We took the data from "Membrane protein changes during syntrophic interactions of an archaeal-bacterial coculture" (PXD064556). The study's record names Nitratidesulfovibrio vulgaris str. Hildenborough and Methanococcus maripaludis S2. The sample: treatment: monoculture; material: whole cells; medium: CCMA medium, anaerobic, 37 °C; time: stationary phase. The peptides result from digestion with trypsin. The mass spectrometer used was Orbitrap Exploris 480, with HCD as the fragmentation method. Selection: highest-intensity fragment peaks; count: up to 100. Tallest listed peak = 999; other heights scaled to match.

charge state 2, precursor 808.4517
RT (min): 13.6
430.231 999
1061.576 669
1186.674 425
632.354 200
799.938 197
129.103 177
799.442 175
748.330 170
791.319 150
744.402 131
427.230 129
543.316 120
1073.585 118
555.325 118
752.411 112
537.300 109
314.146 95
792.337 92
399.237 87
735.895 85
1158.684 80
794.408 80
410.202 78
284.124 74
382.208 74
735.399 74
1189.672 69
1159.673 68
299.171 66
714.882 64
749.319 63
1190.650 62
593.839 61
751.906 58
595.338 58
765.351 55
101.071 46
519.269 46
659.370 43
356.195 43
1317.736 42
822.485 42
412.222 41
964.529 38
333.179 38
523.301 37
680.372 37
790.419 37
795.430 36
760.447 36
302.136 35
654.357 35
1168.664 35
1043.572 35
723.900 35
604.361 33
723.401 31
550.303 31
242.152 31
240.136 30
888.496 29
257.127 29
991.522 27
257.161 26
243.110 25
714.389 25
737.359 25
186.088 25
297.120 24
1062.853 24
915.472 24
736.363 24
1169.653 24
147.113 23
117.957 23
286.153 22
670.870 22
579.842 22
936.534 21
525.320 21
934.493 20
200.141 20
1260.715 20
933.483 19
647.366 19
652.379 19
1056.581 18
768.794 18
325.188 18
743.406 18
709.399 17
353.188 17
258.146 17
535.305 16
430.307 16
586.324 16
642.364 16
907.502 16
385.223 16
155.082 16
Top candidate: IGQGAKPGIGGHLPGEK (prob. 99%)
Theoretical neutral mass: 1614.8842 Da | Error: +2.9 ppm | Explained intensity: 74% | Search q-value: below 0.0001 | Species: Methanococcus maripaludis | Measured neutral mass: 1614.889 Da | Order taken from the database: none
Fragment assignments: y1 = 147.113; y3 = 333.179; y4 = 430.231; y5 = 543.316; y6 = 680.372; y8 = 794.408; y9 = 907.502; y10 = 964.529; y11 = 1061.576; y12 = 1189.672; y12^2+ = 595.338; y13 = 1260.715; y14 = 1317.736; y14^2+ = 659.370; y15^2+ = 723.401; y16^2+ = 751.906; b3 = 299.171; b4 = 356.195; b5 = 427.230; b6 = 555.325; b7 = 652.379; b8 = 709.399; b9 = 822.485; b11 = 936.534; b12 = 1073.585; b12^2+ = 537.300; b13 = 1186.674; b13^2+ = 593.839; b14^2+ = 642.364; b15^2+ = 670.870; b16^2+ = 735.399; y1-H2O = 129.103; y2-H2O = 258.146; y4-H2O = 412.222; y11-H2O = 1043.572; y12-H2O^2+ = 586.324; y15-H2O^2+ = 714.389; y15-NH3^2+ = 714.882; y16-NH3^2+ = 743.406; b5-NH3 = 410.202; b13-H2O = 1168.664; b13-NH3 = 1169.653; a5 = 399.237; a13 = 1158.684; precursor-H2O^2+ = 799.442; precursor-NH3^2+ = 799.938; int PG = 155.082; int GQ = 186.088; int AK = 200.141; int GQG = 243.110; int QGA = 257.127; int GAK = 257.161; int PGE = 284.124; int GQGA = 314.146; int PGIG = 325.188; int PGIGG = 382.208; int QGAK = 385.223; int PGIGGH = 519.269; Q immonium = 101.071; y15^2+ iso1 = 723.900; b16^2+ iso1 = 735.895